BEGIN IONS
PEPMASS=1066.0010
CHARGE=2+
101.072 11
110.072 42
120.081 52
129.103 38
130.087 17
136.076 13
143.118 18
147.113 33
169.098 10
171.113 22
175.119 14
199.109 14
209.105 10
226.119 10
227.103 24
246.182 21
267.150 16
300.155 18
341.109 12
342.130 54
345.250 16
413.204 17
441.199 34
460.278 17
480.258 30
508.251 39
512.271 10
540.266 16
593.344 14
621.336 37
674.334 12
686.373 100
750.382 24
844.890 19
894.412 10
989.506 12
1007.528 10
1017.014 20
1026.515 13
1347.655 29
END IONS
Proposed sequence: AVEAHLEKEGS[Phospho]VDPEDVVK (0.99)
Modifications: phosphorylation on S11
Molecular formula: C88H144N23O36P
Share of listed intensity explained: 81%
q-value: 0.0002
Protein match: H/ACA ribonucleoprotein complex subunit 2 (NCU08951, Q1K6L4)
Position in protein: 50-68
Species: Neurospora crassa
Stretches of unproven order: A1-V2, A4-H5, K8-E9, G10-D13, P14-E15
Peak assignments: 110.072 immonium H; 129.103 y1-H2O; 130.087 y1-NH3; 143.118 a2; 147.113 y1; 171.113 b2; 199.109 int(PE-CO); 209.105 int(AH); 227.103 int(PE); 246.182 y2; 300.155 b3; 342.130 int(DPE); 345.250 y3; 441.199 int(VDPE); 460.278 y4; 480.258 a5; 508.251 b5; 540.266 int(PEDVV); 593.344 a6; 621.336 b6; 674.334 b13-H3PO4++; 686.373 y6; 750.382 b7; 844.890 b16-H3PO4++; 989.506 b9-H2O; 1007.528 b9; 1017.014 p-H3PO4++; 1026.515 y10-H3PO4; 1347.655 b13-H3PO4

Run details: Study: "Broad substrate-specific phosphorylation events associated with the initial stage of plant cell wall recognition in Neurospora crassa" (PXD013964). The sample was prepared from Neurospora crassa. Cleaved with trypsin. MS instrument: Q Exactive.